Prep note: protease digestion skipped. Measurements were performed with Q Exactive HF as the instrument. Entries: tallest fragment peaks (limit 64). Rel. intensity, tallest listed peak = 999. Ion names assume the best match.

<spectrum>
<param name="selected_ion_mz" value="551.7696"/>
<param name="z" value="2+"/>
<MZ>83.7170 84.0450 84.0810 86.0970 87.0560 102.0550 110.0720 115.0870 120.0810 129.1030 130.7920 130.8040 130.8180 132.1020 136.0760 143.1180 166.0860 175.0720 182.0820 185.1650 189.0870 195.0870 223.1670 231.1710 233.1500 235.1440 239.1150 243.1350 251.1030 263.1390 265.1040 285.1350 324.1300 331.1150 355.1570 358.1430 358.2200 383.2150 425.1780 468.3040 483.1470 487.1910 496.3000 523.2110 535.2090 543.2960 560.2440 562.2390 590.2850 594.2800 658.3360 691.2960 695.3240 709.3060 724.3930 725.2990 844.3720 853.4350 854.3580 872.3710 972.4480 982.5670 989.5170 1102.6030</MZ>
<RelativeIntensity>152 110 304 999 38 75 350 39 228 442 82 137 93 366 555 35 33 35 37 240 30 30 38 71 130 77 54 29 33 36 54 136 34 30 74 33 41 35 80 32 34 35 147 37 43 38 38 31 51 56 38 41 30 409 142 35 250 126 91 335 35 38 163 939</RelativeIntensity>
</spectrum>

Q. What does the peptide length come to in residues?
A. Residue count: 9.

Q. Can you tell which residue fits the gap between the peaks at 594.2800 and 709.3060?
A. Between the peaks lies a gap of 115.0260, matching aspartate (D), for which the residue mass is 115.0269.

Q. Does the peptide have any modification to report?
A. No.

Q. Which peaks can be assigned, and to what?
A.
ion	m/z
y1+ +L	132.1020
y2+ +V	231.1710
b2+ +FH	285.1350
b5+ +THA	594.2800
b6+ +D	709.3060
b6++	355.1570
b7+ +Y	872.3710
b6-H2O+	691.2960
b7-H2O+	854.3580
a7+	844.3720
internal YV-CO	235.1440
internal HT	239.1150
internal YV	263.1390
internal HAD	324.1300
internal THAD	425.1780
internal HADY	487.1910
imm. L/I	86.0970
imm. H	110.0720
imm. F	120.0810
imm. Y	136.0760

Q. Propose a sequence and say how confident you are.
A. FHTHADYVL - very high

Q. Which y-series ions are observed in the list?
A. y1 and y2.

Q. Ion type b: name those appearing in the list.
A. b2, b5, b6 and b7.

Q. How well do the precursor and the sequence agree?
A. With a calculated m/z of 551.7694, the error comes to +0.3 ppm.

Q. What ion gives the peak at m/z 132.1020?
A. The ion y1+ gives the peak at m/z 132.1020; it corresponds to the last residue (L), charge 1+.